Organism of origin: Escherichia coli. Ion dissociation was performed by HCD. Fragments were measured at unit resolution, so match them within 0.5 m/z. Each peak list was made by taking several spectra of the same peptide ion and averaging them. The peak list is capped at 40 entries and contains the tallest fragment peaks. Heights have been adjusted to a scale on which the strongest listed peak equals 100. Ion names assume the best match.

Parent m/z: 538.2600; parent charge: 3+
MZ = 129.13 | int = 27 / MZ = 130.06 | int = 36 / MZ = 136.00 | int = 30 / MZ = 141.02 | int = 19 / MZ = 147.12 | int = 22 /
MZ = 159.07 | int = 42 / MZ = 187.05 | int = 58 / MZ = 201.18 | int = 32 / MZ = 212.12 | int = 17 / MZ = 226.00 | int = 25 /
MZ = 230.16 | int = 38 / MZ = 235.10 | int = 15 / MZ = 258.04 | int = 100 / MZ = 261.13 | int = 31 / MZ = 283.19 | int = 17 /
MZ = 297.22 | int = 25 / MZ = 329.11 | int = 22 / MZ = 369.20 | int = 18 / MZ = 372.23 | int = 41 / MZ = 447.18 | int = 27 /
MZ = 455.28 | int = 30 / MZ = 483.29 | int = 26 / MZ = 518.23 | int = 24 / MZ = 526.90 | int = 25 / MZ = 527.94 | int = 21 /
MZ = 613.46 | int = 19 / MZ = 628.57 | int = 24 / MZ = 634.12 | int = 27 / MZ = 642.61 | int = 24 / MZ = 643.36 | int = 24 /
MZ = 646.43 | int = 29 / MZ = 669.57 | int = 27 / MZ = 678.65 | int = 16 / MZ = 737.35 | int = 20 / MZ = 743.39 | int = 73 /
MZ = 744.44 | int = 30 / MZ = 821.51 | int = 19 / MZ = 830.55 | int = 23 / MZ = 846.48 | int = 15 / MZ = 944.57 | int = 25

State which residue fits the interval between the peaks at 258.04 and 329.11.
The spacing of 71.07 matches alanine (A), whose residue mass is 71.04.

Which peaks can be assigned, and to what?
y1-H2O at 129.13, y1 at 147.12, immonium W at 159.07, a2 at 230.16, b2 at 258.04, y2 at 261.13, b3 at 329.11, y6++ at 372.23, y3 at 447.18, a5 at 455.28, b5 at 483.29, y4 at 518.23, y5 at 646.43, y12-H2O++ or b6 at 669.57, y12++ at 678.65, y6 at 743.39, y6 M+1 at 744.44, y7 at 830.55, y8 at 944.57

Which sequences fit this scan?
AWAPGWNSPQAWNK
ID confidence: 0.99

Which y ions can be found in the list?
y1, y2, y3, y4, y5, y6, y7, y8 and y12.

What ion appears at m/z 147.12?
m/z 147.12 is assigned as y1, that is, the last residue (K), charge 1+.

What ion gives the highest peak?
You are looking at b2 at m/z 258.04, which corresponds to the first 2 residues (AW), charge 1+.